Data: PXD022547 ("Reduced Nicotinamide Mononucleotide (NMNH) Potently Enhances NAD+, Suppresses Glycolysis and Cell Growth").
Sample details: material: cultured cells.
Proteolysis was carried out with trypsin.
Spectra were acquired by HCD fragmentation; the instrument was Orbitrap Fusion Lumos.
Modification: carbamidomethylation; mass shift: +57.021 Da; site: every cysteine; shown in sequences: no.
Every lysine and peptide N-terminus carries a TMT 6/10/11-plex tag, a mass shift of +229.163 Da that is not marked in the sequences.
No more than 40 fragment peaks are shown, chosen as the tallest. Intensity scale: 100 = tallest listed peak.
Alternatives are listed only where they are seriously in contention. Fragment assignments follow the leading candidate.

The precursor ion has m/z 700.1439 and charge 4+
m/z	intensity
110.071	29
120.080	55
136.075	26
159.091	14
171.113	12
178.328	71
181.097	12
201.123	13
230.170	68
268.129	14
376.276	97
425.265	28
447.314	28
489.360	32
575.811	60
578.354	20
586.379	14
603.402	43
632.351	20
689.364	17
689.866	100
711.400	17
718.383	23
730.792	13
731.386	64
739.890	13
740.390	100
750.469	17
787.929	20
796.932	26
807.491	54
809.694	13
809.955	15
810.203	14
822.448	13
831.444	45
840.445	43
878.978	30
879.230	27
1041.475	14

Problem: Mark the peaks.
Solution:
376.28	y1 +K
489.36	y2 +I
603.40	y3 +N
750.47	y4 +F
807.49	y5 +G
425.27	b3(2+) +KFN(+0.98)
575.81	b6(2+) +GED
632.35	b7(2+) +I
689.87	b8(2+) +D
740.39	b9(2+) +T
796.93	b10(2+) +I
840.45	b11(2+) +S
586.38	y3-NH3
731.39	b9-H2O(2+)
787.93	b10-H2O(2+)
831.44	b11-H2O(2+)
171.11	int(LG)
201.12	int(IS)
120.08	Imm-F
230.17	cleaved tag

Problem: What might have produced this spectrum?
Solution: KFN(+0.98)GEDIDTISPTLGFNIK - almost certain

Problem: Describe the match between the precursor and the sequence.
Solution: Calc. m/z 700.1452, error -1.9 ppm.